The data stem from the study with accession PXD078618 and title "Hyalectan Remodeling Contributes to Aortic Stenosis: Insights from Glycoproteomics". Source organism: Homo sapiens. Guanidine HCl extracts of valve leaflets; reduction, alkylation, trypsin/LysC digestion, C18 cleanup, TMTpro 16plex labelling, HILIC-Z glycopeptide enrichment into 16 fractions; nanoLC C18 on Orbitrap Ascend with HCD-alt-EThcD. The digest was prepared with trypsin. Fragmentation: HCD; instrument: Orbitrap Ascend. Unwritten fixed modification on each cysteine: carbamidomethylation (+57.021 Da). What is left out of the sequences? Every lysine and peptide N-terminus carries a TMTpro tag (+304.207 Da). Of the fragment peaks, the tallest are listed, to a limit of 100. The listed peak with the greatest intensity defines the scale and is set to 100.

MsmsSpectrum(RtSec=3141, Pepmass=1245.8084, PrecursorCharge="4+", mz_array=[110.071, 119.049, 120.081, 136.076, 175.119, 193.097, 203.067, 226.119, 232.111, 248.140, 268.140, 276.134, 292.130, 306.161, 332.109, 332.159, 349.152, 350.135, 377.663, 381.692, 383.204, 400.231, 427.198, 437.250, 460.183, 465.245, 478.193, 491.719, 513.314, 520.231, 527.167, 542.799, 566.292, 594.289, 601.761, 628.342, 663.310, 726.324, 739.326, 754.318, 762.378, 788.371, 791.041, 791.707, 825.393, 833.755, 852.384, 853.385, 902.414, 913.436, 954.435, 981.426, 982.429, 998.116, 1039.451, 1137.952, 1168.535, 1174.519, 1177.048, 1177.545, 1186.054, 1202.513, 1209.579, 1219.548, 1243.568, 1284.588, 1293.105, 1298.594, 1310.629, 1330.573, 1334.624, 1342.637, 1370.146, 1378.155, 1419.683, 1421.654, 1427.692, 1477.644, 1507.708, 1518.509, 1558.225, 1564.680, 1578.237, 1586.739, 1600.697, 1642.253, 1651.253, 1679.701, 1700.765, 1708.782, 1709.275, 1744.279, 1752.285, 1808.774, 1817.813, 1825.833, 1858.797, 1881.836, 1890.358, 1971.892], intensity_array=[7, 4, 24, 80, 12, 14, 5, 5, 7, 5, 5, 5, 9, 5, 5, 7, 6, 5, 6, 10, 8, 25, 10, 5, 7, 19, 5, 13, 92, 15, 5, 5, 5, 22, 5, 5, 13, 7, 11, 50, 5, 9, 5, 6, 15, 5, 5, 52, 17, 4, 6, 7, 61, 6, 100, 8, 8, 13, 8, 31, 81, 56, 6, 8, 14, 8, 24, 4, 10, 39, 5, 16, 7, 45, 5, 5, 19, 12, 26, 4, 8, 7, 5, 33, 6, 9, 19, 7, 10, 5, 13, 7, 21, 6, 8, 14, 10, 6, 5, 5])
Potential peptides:
1. CECVEGYQFSDEGTCVAVVDQRPINYCETGLHNCDIPQR: firm
Theoretical neutral mass: 4979.2002 Da
Mass error: +0.9 ppm
Cleavages seen: 28 of 38
Protein match: Nidogen-1 (NID1, P14543)
Residues: 736-774
Order not fixed by the main ion series: Q21-E28, G30-H32, P37-Q38
Fragment ions:
  175.119 y1
  400.231 y3
  513.314 y4
  628.342 y5
  788.371 y6
  902.414 y7
  1209.579 y10
  1310.629 y11
  1186.054 y19++
  791.041 y19+++
  1243.568 y20++
  1293.105 y21++
  1342.637 y22++
  1378.155 y23++
  1427.692 y24++
  1507.708 y25++
  1558.225 y26++
  1586.739 y27++
  1651.253 y28++
  1708.782 y29++
  1752.285 y30++
  1168.535 y30+++
  1825.833 y31++
  465.245 b1
  594.289 b2
  754.318 b3
  853.385 b4
  982.429 b5
  1039.451 b6
  1202.513 b7
  1330.573 b8
  1477.644 b9
  1564.680 b10
  1679.701 b11
  383.204 y3-NH3
  306.161 y5-NH3++
  1421.654 y12-H2O
  1858.797 y15-H2O
  1971.892 y16-H2O
  1177.048 y19-H2O++
  1177.545 y19-NH3++
  1284.588 y21-NH3++
  1578.237 y27-NH3++
  1642.253 y28-H2O++
  437.250 a1
  566.292 a2
  726.324 a3
  825.393 a4
  954.435 a5
  1174.519 a7
  203.067 int(SD)
  226.119 int(PQ)
  248.140 int(QF-CO)
  276.134 int(QF)
  292.130 int(YQ)
  332.109 int(SDE)
  349.152 int(GYQ)
  350.135 int(EGY)
  478.193 int(EGYQ)
  527.167 int(HNCD)
  110.071 H immonium
  120.081 F immonium
  136.076 Y immonium
  1709.275 y29++ M+1